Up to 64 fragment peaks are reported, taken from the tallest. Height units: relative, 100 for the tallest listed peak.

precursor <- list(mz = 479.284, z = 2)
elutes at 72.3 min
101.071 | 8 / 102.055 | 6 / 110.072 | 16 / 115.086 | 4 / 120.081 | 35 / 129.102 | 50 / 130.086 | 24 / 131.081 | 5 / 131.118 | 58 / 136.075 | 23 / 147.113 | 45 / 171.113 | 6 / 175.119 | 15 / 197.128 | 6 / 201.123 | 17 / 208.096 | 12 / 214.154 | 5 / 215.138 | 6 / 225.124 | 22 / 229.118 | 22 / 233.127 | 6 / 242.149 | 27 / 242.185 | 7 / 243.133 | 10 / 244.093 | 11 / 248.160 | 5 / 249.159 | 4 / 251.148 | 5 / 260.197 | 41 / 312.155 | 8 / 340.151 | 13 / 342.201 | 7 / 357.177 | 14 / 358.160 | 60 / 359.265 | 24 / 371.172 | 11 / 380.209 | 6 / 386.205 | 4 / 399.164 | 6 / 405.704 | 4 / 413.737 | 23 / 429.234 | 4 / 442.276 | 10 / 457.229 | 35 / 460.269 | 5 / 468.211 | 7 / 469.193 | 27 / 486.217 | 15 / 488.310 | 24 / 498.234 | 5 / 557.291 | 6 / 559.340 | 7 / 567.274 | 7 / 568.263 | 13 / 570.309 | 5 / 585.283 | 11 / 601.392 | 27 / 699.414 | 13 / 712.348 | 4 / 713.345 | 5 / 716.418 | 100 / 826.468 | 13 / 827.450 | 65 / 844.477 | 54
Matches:
* IQDIEVLK: 0.99
Modifications: none
Molecular formula: C43H76N10O14
Calculated monoisotopic mass: 956.5542 Da
Explained intensity: 68%
From protein: Leucine-rich glioma-inactivated protein 1 (Lgi1, Q9JIA1)
Position in protein: 321-328
Stretches of unproven order: none
Annotated peaks:
mz,ion
101.071,Imm-Q
102.055,Imm-E
129.102,y1-H2O
130.086,y1-NH3
147.113,y1
201.123,int DI-CO
214.154,a2
215.138,int IE-CO
225.124,b2-NH3
229.118,int DI
242.149,b2
242.185,y2-H2O
243.133,int IE
244.093,int QD
260.197,y2
340.151,b3-NH3
342.201,int IEV
357.177,b3
358.160,int DIE
359.265,y3
413.737,y7-H2O 2+
457.229,int DIEV
486.217,int QDIE
488.310,y4
601.392,y5
716.418,y6
826.468,y7-H2O
827.450,y7-NH3
844.477,y7

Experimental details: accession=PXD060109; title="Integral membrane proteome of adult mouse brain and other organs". Sample: Mus musculus. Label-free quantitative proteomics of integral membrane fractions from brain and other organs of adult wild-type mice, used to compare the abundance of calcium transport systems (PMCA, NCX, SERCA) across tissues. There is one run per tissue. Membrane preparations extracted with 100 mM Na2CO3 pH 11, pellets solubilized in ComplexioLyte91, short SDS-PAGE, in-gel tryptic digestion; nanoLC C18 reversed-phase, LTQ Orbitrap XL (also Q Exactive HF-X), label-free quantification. The peptides result from digestion with trypsin.